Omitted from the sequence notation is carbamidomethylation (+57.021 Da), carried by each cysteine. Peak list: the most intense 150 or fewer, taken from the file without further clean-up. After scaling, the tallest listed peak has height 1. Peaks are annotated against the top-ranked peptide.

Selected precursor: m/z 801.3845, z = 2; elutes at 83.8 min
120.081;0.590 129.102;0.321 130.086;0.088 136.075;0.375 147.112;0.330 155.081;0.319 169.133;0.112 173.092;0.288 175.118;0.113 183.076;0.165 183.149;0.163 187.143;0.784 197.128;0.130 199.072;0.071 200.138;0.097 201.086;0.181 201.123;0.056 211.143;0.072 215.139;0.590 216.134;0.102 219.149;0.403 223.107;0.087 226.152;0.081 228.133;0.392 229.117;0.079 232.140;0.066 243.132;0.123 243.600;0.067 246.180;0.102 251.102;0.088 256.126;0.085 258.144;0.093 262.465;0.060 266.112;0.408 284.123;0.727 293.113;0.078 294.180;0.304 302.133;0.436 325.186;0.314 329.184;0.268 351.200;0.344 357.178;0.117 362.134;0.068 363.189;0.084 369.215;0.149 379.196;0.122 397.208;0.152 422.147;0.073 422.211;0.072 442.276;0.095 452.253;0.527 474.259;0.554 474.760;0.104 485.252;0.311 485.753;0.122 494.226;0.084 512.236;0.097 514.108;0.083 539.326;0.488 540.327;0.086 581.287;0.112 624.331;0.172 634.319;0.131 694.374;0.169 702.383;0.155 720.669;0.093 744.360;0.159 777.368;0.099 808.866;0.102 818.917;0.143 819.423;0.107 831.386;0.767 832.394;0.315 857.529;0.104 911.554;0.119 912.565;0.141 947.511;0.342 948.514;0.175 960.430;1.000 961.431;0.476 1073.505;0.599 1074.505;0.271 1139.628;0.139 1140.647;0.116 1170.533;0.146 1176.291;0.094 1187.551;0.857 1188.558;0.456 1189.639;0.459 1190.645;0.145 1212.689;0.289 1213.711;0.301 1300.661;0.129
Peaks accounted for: 147.11 [y1], 294.18 [y2], 452.25 [y4], 581.29 [y5], 744.36 [y6], 831.39 [y7], 960.43 [y8], 1073.51 [y9], 1187.55 [y10], 1300.66 [y11], 201.09 [b2], 302.13 [b3], 129.10 [y1-H2O], 130.09 [y1-NH3], 1170.53 [y10-NH3], 183.08 [b2-H2O], 284.12 [b3-H2O], 397.21 [b4-H2O], 512.24 [b5-NH3], 624.33 [b6-H2O], 173.09 [a2], 187.14 [int(TI-CO)], 197.13 [int(TI-H2O)], 200.14 [int(IN-CO)], 215.14 [int(TI)], 223.11 [int(SY-CO)], 228.13 [int(IN)], 243.13 [int(LE)], 251.10 [int(SY)], 293.11 [int(YE)], 357.18 [int(NLE)], 120.08 [imm. F], 136.08 [imm. Y], 832.39 [y7 isotope], 961.43 [y8 isotope], 1074.51 [y9 isotope], 1188.56 [y10 isotope]
ID: EATINLESYESAFK, 99%
Modified residues: none; Theoretical neutral mass: 1600.7621 Da; Share of listed intensity explained: 57%; Bond coverage: 11 of 13; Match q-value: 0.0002; From protein: Probable electron transfer flavoprotein-ubiquinone oxidoreductase, mitochondrial (CIR2, Q08822); Taxon: Saccharomyces cerevisiae; Neutral mass: 1600.754 Da; Order taken from the database: E1-A2, S11-A12

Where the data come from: The origin of the sample is Saccharomyces cerevisiae. Sample conditions: strain: S288c (ATCC 204508); material: tryptic digest of whole cells with spiked-in protein digests; spike-in mixture: sample 1. Protease used: trypsin. Instrument: Q Exactive, HCD.